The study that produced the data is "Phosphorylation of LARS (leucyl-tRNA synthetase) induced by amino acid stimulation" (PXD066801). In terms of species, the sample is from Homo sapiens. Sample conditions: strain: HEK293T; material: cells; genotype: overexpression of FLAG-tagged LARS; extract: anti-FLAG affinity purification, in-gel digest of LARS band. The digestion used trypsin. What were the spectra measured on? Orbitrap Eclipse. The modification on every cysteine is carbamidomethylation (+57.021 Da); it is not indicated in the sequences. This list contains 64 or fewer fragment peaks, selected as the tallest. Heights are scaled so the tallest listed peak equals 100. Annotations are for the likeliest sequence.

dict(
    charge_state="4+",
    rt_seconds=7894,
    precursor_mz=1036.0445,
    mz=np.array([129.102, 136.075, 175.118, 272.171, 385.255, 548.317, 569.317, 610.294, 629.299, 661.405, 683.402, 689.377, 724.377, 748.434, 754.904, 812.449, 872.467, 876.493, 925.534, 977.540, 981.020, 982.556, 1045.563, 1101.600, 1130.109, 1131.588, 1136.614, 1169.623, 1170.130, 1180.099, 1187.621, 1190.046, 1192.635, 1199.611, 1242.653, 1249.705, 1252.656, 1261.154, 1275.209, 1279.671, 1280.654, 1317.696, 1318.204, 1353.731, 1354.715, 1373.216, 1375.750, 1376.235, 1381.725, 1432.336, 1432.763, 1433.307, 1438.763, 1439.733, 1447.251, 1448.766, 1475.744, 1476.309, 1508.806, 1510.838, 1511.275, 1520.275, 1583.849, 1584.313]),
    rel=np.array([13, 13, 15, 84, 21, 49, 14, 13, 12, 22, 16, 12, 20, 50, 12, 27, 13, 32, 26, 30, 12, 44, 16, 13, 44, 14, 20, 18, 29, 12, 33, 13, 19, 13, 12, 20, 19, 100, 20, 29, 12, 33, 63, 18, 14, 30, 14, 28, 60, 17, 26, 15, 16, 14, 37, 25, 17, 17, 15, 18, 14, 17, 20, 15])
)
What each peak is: -
Best candidate: unidentified
Observed mass: 4140.149 Da